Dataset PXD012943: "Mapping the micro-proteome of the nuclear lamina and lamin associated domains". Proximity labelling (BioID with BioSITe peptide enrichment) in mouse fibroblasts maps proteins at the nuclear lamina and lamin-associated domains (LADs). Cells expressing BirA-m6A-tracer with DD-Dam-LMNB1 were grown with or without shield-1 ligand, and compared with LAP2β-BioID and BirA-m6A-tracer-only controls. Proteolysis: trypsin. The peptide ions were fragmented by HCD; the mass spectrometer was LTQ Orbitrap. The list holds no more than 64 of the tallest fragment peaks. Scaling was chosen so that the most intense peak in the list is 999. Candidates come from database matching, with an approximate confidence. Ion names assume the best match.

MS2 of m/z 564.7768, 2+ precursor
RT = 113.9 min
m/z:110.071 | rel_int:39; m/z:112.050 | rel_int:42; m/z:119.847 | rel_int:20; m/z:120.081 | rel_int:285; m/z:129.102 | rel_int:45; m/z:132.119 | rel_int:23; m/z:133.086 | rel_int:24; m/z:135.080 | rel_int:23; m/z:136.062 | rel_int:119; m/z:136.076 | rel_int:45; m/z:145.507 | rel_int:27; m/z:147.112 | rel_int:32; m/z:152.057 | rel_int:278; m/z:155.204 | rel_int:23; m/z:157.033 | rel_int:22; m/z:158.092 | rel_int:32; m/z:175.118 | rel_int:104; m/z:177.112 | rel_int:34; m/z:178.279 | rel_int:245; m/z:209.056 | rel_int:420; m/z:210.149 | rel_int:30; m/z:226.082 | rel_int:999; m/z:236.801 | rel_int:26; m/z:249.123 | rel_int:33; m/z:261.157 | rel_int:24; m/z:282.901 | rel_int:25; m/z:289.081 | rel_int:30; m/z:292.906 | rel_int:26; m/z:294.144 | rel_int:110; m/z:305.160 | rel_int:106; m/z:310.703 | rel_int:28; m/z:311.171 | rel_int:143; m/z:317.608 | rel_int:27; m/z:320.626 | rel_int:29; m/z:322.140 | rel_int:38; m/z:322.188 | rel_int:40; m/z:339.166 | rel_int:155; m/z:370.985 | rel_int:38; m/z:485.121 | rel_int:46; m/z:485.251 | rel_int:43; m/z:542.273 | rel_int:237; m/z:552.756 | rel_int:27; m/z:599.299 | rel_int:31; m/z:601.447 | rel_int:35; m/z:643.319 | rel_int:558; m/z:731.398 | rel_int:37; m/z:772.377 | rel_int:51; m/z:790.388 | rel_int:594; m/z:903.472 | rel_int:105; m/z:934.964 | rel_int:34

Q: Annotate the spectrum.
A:
120.081 imm(F)
136.076 imm(Y)
158.092 y1-NH3
175.118 y1
209.056 b2-NH3
226.082 b2
249.123 int FT
305.160 y2-NH3
311.171 a3
322.140 b3-NH3
322.188 y2
339.166 b3
485.251 y3
542.273 y4
643.319 y5
772.377 y6-H2O
790.388 y6
903.472 y7

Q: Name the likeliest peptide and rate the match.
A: (-17.03)-QNLFTGYFR, 0.99